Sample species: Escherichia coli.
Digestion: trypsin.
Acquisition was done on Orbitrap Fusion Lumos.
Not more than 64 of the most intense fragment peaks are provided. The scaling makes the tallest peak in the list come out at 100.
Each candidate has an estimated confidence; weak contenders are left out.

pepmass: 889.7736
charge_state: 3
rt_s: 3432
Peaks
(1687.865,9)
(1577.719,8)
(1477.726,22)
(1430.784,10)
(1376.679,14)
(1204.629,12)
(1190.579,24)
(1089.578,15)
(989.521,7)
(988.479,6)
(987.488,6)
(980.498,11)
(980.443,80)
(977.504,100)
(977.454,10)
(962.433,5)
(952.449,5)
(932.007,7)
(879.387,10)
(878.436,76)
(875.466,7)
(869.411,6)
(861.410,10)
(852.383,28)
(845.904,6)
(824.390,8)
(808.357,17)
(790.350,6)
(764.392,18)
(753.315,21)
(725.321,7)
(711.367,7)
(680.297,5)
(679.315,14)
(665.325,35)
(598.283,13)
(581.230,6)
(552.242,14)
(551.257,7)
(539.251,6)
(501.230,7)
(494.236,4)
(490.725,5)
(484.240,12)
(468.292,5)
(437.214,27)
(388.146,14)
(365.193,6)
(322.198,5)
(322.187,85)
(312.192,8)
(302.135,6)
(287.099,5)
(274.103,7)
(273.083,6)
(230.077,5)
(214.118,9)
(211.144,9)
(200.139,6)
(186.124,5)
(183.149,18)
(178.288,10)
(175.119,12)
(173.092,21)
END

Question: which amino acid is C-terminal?
Arginine, written R.

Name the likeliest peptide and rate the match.
TAEGGAEHVQPITGDNIVNVLDDFR (prob. 99%)

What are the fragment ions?
y8+ at 977.504, y2+ at 322.187, b10+ at 980.443, y7+ at 878.436, y5+ at 665.325, b9+ at 852.383, y3+ at 437.214, b12+ at 1190.579, y13+ at 1477.726, b2+ at 173.092, b8+ at 753.315, y6+ at 764.392, internal-PI-CO at 183.149, y12+ at 1376.679, internal-TGDN at 388.146, y4+ at 552.242, internal-PITGDN at 598.283, y10+ at 1204.629, internal-PITGD at 484.240, y1+ at 175.119, y7-NH3+ at 861.410, internal-VN at 214.118, internal-PI at 211.144, y15+ at 1687.865, b16+ at 1577.719, internal-PIT at 312.192, a9+ at 824.390, a8+ at 725.321, internal-TGD at 274.103, b17++ at 845.904, b11++ at 539.251, internal-HVQ at 365.193, b3+ at 302.135, internal-DN at 230.077, b10-H2O+ at 962.433, internal-VN-CO at 186.124, a10+ at 952.449, b10++ at 490.725, internal-GDN at 287.099, internal-EHVQ at 494.236

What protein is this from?
Uncharacterized tRNA/rRNA methyltransferase YfiF (yfiF, P0AGJ6), residues 242 to 266.

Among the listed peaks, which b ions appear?
b2, b3, b8, b9, b10, b11, b12, b16 and b17.

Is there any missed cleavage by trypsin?
No missed sites.

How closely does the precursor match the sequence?
theoretical_mz=889.7718; error=+2.0 ppm.